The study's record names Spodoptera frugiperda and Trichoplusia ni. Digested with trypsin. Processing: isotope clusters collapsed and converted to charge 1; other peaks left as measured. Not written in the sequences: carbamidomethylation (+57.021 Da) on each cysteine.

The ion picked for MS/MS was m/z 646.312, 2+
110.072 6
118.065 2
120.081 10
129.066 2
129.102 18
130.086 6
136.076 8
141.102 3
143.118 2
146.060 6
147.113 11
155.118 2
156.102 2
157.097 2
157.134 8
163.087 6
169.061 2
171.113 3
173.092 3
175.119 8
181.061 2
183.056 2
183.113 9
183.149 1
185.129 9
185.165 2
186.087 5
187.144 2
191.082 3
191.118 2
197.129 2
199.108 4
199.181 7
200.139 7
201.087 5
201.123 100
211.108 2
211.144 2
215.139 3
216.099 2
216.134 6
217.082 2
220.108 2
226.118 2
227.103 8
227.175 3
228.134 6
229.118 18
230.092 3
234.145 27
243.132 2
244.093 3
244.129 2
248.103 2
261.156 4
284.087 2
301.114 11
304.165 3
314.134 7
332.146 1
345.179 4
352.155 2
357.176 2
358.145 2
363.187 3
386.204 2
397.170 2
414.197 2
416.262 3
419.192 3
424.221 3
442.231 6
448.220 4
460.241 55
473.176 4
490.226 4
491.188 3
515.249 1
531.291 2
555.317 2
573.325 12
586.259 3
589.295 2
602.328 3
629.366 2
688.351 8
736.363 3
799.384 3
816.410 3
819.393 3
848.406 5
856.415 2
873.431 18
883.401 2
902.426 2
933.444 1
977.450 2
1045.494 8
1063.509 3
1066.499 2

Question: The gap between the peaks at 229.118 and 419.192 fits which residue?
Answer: Subtraction gives 190.074, which matches the residue mass of tryptophan (W) with oxidation to kynurenine (190.074).

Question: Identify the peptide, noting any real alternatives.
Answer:
#1 DLW(kyn)GQDLPESK, 0.90

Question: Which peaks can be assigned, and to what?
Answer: y1-H2O 129.102 | y1-NH3 130.086 | y1 147.113 | internal LP-CO 183.149 | internal GQ 186.087 | internal PE-CO 199.108 | a2 201.123 | b2-H2O 211.108 | internal LP 211.144 | internal QD-CO 216.099 | y2-H2O 216.134 | internal ES 217.082 | internal W(kyn)G-CO 220.108 | internal PE 227.103 | b2 229.118 | y2 234.145 | internal QD 244.093 | internal W(kyn)G 248.103 | internal GQD 301.114 | internal LW(kyn) 304.165 | internal PES 314.134 | y3-H2O 345.179 | internal QDL 357.176 | y3 363.187 | internal GQDL 414.197 | b3 419.192 | y4-H2O 442.231 | y4 460.241 | internal W(kyn)GQD 491.188 | y5-H2O 555.317 | y5 573.325 | b5-H2O 586.259 | y6 688.351 | y7-NH3 799.384 | y7 816.410 | y8 873.431 | y9-H2O 1045.494 | y9 1063.509

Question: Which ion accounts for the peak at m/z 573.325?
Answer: The ion y5 accounts for m/z 573.325: the last 5 residues (LPESK), charge 1+.

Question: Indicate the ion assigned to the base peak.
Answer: The peak at m/z 201.123 is assigned to a2, which represents the first 2 residues (DL), charge 1+, minus CO.